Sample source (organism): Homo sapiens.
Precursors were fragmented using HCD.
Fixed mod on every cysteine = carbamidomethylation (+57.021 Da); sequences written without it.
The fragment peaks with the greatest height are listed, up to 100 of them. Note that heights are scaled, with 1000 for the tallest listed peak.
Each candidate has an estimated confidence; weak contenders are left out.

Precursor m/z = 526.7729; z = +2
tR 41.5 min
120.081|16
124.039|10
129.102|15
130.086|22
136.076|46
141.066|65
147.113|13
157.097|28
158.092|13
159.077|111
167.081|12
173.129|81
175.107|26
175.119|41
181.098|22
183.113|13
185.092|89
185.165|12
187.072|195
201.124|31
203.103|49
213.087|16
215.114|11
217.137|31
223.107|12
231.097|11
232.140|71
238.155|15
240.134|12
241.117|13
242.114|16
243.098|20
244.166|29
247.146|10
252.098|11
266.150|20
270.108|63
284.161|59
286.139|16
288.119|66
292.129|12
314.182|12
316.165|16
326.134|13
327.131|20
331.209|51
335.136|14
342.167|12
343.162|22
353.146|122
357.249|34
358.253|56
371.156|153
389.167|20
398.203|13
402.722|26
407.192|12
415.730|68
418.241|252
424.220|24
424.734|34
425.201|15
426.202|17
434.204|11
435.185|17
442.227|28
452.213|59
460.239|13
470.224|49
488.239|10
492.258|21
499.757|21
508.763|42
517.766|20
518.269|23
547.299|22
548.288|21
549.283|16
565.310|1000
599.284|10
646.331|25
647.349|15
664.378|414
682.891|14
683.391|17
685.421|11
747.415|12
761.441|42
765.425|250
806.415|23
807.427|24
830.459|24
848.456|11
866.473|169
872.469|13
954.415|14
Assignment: GETTVFSVGR
Match confidence: secure
PTMs: none
Molecular formula: C45H73N13O16
Theoretical neutral mass: 1051.5298 Da
Precursor mass error: +1.4 ppm
Bond coverage: 8 of 9
Organism: Homo sapiens
Measured neutral mass: 1051.531 Da
Order not shown by the fragments: G1-E2
Marked peaks: 565.310: y5 | 664.378: y6 | 418.241: y4 | 765.425: y7 | 187.072: b2 | 866.473: y8 | 371.156: b4-H2O | 159.077: a2 | 185.092: internal TT-H2O | 173.129: internal TV-CO | 232.140: y2 | 288.119: b3 | 270.108: b3-H2O | 331.209: y3 | 470.224: b5-H2O | 203.103: internal TT | 175.119: y1 | 424.734: y8-H2O++ | 201.124: internal TV | 157.097: internal VG | 175.107: internal TT-CO | 518.269: prec-H2O++ M+1 | 547.299: y5-H2O | 548.288: y5-NH3 | 517.766: prec-H2O++ | 389.167: b4 | 213.087: internal ET-H2O | 120.081: imm F | 129.102: internal VG-CO | 647.349: y6-NH3 | 460.239: a5 | 158.092: y1-NH3 | 183.113: internal TV-H2O | 314.182: y3-NH3 | 747.415: y7-H2O | 848.456: y8-H2O | 231.097: internal ET | 215.114: y2-NH3 | 488.239: b5 | 247.146: internal VF